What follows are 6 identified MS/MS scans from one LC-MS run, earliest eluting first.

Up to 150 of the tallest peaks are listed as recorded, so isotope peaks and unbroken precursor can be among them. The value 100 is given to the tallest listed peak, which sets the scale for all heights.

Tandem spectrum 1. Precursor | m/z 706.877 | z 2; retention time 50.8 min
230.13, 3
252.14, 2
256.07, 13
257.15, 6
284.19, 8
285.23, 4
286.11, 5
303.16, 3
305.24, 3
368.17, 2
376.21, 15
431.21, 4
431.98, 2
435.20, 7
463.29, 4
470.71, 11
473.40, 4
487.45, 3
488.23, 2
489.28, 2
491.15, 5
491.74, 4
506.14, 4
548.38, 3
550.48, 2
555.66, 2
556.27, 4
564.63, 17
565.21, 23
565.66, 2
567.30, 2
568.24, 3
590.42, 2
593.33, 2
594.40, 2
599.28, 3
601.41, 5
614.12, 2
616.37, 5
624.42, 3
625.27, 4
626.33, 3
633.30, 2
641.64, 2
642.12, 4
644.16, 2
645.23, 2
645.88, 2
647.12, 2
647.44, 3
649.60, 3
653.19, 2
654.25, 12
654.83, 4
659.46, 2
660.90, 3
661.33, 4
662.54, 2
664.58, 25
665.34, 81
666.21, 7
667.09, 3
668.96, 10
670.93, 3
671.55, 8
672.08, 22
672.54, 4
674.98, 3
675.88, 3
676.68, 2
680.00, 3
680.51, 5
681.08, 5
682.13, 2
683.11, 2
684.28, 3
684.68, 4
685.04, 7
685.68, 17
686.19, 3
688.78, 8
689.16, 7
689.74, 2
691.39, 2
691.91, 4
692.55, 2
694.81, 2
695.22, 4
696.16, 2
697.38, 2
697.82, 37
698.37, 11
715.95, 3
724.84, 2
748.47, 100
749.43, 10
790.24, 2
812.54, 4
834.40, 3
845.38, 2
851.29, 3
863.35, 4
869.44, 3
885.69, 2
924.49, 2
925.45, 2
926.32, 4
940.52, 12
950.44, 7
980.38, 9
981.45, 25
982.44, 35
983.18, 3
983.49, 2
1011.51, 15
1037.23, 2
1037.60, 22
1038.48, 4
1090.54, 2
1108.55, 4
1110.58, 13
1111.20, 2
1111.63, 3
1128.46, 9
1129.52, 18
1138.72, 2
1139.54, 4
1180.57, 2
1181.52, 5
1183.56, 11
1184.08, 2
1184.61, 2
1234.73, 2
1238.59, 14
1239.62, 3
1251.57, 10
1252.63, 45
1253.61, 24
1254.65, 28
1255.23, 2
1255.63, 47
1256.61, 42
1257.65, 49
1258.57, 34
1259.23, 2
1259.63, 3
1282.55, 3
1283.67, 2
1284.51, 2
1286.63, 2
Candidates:
1. (+304.21)-ASSDFGAAVQR (99%)
Peaks accounted for: [(303.16, "y2+"), (473.40, "y4+"), (601.41, "y6+"), (748.47, "y7+"), (863.35, "y8+"), (950.44, "y9+"), (1037.60, "y10+"), (376.21, "b1+"), (463.29, "b2+"), (665.34, "b4+"), (812.54, "b5+"), (869.44, "b6+"), (940.52, "b7+"), (1011.51, "b8+"), (1110.58, "b9+"), (1238.59, "b10+"), (286.11, "y2-NH3+"), (697.82, "precursor-H2O++"), (666.21, "b4+ iso1"), (749.43, "y7+ iso1"), (1038.48, "y10+ iso1"), (1239.62, "b10+ iso1")]

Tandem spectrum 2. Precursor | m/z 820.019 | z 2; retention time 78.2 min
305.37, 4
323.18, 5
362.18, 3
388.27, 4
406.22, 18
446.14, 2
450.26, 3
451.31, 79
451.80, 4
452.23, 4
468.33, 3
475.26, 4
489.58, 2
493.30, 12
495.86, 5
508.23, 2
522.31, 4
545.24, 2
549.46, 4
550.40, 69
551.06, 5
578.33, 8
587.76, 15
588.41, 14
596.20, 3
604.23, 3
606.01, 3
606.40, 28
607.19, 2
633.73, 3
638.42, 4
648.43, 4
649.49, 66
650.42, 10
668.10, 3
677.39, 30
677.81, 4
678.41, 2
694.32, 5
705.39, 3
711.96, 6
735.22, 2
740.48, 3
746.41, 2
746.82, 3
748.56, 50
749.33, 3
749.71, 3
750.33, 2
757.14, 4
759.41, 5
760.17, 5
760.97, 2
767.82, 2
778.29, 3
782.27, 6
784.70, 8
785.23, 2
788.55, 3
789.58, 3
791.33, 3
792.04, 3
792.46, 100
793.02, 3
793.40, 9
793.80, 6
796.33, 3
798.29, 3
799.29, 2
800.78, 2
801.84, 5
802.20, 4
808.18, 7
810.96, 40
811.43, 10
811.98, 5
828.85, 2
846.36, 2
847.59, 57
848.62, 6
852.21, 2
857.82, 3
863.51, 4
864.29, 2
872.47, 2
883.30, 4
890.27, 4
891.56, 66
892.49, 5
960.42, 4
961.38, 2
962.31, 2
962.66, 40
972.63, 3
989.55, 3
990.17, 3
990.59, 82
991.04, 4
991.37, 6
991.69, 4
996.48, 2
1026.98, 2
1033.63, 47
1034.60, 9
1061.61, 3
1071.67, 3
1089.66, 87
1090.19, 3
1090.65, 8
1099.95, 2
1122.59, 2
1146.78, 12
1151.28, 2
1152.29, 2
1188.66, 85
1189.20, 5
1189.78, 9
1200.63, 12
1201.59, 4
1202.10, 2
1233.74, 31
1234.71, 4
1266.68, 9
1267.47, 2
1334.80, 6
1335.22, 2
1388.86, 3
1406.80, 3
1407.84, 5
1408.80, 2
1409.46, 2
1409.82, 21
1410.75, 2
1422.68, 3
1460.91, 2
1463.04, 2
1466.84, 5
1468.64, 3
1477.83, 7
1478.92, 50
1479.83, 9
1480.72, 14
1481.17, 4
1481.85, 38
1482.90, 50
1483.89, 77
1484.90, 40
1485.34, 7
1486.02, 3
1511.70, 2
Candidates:
1. (+304.21)-TSIADVVVVK(+304.21) (99%)
Peaks accounted for: [(451.31, "y1+"), (550.40, "y2+"), (649.49, "y3+"), (748.56, "y4+"), (847.59, "y5+"), (962.66, "y6+"), (1033.63, "y7+"), (1146.78, "y8+"), (1233.74, "y9+"), (406.22, "b1+"), (493.30, "b2+"), (606.40, "b3+"), (677.39, "b4+"), (792.46, "b5+"), (891.56, "b6+"), (990.59, "b7+"), (1089.66, "b8+"), (1188.66, "b9+"), (475.26, "b2-H2O+"), (588.41, "b3-H2O+"), (972.63, "b7-H2O+"), (1071.67, "b8-H2O+"), (578.33, "a3+"), (810.96, "precursor-H2O++"), (650.42, "y3+ iso1"), (848.62, "y5+ iso1"), (892.49, "b6+ iso1"), (1034.60, "y7+ iso1"), (1234.71, "y9+ iso1")]

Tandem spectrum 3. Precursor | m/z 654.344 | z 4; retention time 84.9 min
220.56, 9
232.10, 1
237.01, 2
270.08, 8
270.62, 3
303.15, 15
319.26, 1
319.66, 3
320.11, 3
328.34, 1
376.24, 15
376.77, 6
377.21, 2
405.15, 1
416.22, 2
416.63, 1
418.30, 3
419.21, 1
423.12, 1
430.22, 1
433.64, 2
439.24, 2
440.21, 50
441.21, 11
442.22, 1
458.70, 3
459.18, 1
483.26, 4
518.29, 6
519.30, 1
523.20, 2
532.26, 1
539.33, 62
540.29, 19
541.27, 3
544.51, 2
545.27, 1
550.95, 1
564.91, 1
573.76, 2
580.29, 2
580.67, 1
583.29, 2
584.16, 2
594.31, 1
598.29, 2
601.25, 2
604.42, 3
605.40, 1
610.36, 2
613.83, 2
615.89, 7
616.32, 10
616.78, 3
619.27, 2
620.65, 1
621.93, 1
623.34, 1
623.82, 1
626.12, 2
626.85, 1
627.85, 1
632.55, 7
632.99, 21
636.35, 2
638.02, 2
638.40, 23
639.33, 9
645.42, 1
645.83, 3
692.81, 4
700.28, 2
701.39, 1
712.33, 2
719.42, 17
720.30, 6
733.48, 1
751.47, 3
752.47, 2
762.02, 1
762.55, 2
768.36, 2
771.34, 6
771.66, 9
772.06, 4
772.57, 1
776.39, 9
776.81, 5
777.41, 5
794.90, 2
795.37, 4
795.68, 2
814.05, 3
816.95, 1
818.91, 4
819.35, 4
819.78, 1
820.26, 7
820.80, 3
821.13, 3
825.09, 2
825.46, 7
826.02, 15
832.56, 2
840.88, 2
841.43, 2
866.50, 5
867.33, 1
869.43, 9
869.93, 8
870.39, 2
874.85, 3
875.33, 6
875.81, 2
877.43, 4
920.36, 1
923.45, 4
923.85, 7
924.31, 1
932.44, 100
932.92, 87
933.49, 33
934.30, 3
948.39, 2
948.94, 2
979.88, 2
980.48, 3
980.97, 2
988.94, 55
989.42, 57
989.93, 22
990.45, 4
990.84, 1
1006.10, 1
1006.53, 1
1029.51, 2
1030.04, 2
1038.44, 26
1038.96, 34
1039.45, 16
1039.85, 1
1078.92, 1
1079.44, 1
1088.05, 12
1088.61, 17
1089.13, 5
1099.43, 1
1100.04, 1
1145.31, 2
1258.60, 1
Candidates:
1. (+304.21)-LWDGTGETVRDDVDIVVHAGR (99%)
Peaks accounted for: [(303.15, "y3+"), (440.21, "y4+"), (220.56, "y4++"), (539.33, "y5+"), (270.08, "y5++"), (638.40, "y6+"), (319.66, "y6++"), (751.47, "y7+"), (376.24, "y7++"), (866.50, "y8+"), (483.26, "y9++"), (840.88, "y15++"), (869.43, "y16++"), (632.99, "y18+++"), (418.30, "b1+"), (604.42, "b2+"), (719.42, "b3+"), (877.43, "b5+"), (825.46, "b12++"), (932.44, "b14++"), (989.42, "b15++"), (1038.96, "b16++"), (1088.05, "b17++"), (771.66, "b18+++"), (776.39, "b4+ or y14++"), (419.21, "b1+ iso1"), (441.21, "y4+ iso1"), (540.29, "y5+ iso1"), (605.40, "b2+ iso1"), (639.33, "y6+ iso1"), (720.30, "b3+ iso1"), (752.47, "y7+ iso1"), (867.33, "y8+ iso1")]

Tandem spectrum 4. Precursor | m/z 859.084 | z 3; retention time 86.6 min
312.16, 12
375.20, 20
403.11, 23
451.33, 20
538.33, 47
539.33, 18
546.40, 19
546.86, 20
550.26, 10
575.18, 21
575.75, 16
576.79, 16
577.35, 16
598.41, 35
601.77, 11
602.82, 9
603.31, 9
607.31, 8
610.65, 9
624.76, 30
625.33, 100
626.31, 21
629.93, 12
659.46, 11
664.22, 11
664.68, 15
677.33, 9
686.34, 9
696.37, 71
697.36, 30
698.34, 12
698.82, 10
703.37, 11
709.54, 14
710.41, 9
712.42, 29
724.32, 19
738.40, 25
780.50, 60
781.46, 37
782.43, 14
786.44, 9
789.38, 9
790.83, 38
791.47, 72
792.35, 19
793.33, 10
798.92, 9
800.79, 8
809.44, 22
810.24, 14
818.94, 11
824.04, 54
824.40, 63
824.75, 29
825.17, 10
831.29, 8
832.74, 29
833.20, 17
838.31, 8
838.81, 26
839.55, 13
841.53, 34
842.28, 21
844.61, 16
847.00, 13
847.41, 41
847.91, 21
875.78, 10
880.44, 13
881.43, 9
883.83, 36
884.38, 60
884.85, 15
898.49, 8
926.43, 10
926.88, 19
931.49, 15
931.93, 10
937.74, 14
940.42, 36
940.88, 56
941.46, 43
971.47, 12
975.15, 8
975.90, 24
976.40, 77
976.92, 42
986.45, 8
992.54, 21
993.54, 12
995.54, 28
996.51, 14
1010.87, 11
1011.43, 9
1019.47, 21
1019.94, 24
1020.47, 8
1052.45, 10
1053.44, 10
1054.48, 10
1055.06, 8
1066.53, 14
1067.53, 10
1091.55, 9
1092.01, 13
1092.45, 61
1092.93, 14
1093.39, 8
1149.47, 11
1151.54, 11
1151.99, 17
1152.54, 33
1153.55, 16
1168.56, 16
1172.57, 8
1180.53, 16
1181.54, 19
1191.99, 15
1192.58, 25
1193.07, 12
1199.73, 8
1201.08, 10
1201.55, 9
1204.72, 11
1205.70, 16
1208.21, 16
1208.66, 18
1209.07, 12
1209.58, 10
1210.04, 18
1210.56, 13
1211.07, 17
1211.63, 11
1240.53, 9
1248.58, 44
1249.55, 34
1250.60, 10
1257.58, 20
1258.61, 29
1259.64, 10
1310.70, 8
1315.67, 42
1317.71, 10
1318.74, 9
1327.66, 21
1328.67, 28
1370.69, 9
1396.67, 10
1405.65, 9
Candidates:
1. (+304.21)-GDWQEGDGVFNADAIASYTVR (99%)
Peaks accounted for: [(375.20, "y3+"), (538.33, "y4+"), (625.33, "y5+"), (696.37, "y6+"), (809.44, "y7+"), (880.44, "y8+"), (995.54, "y9+"), (1066.53, "y10+"), (1180.53, "y11+"), (1327.66, "y12+"), (1092.45, "b7+"), (1149.47, "b8+"), (1248.58, "b9+"), (790.83, "b12++"), (884.38, "b14++"), (940.88, "b15++"), (976.40, "b16++"), (1019.47, "b17++"), (1151.54, "b19++"), (1201.08, "b20++"), (607.31, "y5-H2O+"), (539.33, "y4+ iso1"), (626.31, "y5+ iso1"), (697.36, "y6+ iso1"), (881.43, "y8+ iso1"), (996.51, "y9+ iso1"), (1067.53, "y10+ iso1"), (1249.55, "b9+ iso1")]

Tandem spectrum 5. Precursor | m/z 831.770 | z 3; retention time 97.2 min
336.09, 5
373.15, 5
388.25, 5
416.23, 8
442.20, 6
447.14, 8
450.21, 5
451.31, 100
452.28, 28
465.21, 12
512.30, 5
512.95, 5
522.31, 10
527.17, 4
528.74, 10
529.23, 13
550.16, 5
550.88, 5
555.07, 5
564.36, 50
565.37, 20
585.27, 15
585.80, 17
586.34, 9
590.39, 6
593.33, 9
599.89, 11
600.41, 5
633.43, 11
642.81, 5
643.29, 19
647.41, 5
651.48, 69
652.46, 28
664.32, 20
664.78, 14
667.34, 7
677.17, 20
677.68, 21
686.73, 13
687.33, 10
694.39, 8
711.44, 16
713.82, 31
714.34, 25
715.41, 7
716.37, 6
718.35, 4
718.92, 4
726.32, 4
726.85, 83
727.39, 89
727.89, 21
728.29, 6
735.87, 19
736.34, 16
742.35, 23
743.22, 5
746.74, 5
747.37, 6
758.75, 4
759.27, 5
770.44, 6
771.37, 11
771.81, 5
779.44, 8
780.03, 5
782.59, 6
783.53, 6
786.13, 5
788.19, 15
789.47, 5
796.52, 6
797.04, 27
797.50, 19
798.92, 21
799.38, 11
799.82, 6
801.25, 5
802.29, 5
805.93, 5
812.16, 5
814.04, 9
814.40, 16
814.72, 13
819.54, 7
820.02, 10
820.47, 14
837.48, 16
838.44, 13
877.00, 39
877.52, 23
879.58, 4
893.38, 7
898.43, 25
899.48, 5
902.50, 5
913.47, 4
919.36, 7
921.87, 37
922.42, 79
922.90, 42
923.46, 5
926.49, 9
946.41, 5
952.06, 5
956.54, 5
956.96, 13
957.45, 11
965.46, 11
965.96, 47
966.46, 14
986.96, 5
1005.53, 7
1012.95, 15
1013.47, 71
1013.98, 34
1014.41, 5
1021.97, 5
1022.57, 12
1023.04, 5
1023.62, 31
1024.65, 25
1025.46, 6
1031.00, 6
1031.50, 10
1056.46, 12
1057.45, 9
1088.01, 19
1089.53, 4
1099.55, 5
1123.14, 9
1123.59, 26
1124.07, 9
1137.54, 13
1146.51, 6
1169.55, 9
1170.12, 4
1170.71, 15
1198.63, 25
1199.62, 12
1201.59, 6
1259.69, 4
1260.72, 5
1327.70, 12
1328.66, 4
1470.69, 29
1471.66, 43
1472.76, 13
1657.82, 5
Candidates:
1. (+304.21)-TM(+15.99)NPEYIDSVWWSLK(+304.21) (90%)
Peaks accounted for: [(451.31, "y1+"), (564.36, "y2+"), (651.48, "y3+"), (837.48, "y4+"), (1023.62, "y5+"), (512.30, "y5++"), (667.34, "b3+"), (893.38, "b5+"), (1056.46, "b6+"), (1169.55, "b7+"), (585.27, "b7++"), (643.29, "b8++"), (1470.69, "b10+"), (735.87, "b10++"), (922.42, "b12++"), (965.46, "b13++"), (1021.97, "b14++"), (633.43, "y3-H2O+"), (819.54, "y4-H2O+"), (1005.53, "y5-H2O+"), (747.37, "b4-NH3+"), (726.85, "b10-H2O++"), (820.02, "b11-H2O++"), (1012.95, "b14-H2O++"), (452.28, "y1+ iso1"), (565.37, "y2+ iso1"), (652.46, "y3+ iso1"), (1024.65, "y5+ iso1"), (1057.45, "b6+ iso1")]

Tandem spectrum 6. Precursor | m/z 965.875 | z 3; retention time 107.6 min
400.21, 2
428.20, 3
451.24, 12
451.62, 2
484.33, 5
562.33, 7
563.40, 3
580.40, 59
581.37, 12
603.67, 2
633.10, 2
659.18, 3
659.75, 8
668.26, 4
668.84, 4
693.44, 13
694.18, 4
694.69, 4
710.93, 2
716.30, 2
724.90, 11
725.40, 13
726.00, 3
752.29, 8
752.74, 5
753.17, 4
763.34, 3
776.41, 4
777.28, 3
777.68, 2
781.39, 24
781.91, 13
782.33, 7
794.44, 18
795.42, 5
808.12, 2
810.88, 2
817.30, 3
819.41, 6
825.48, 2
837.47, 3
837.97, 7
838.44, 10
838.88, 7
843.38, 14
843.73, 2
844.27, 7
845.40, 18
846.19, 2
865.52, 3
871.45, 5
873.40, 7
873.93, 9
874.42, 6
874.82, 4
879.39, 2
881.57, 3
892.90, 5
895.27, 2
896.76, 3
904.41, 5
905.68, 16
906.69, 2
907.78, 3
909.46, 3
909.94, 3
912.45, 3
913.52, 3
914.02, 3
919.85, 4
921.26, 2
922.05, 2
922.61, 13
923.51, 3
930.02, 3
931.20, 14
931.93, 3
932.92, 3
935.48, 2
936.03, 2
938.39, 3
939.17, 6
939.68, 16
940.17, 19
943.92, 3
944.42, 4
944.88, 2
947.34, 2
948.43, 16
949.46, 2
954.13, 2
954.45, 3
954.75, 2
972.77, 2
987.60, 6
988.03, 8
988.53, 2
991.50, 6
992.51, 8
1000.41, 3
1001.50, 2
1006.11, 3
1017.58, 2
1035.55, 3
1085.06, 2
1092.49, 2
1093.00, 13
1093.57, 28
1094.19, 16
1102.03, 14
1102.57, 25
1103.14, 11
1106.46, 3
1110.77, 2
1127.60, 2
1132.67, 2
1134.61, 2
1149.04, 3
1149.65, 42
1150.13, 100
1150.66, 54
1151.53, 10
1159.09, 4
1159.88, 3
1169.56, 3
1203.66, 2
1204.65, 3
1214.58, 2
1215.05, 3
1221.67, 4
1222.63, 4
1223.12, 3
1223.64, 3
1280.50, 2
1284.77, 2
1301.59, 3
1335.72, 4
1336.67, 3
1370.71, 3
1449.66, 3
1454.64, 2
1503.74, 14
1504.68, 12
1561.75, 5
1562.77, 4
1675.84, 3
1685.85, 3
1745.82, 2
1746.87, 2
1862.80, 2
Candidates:
1. (+304.21)-DDIETINTELILADLQTIEK(+304.21) (99%)
Peaks accounted for: [(451.24, "y1+"), (580.40, "y2+"), (693.44, "y3+"), (794.44, "y4+"), (922.61, "y5+"), (1035.55, "y6+"), (1150.66, "y7+"), (1221.67, "y8+"), (845.40, "y12++"), (991.50, "b6+"), (1335.72, "b9+"), (1561.75, "b11+"), (781.91, "b11++"), (838.44, "b12++"), (873.93, "b13++"), (931.20, "b14++"), (1102.57, "b17++"), (562.33, "y2-H2O+"), (1017.58, "y6-H2O+"), (1132.67, "y7-H2O+"), (1203.66, "y8-H2O+"), (1204.65, "y8-NH3+"), (1093.00, "b17-H2O++"), (1149.65, "b18-H2O++"), (724.90, "b10++ or y10++"), (581.37, "y2+ iso1"), (795.42, "y4+ iso1"), (923.51, "y5+ iso1"), (1151.53, "y7+ iso1"), (1222.63, "y8+ iso1"), (1336.67, "b9+ iso1"), (1562.77, "b11+ iso1")]

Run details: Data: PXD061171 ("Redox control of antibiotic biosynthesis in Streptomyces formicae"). The sample was prepared from Streptomyces formicae. Conditions of this sample: material: whole-cell biomass; medium: SFM agar; time: 5 days growth. Enzyme used for proteolysis: trypsin. MS instrument: Orbitrap Eclipse | fragmentation: CID. Fragments were measured at unit resolution, so match them within 0.5 m/z.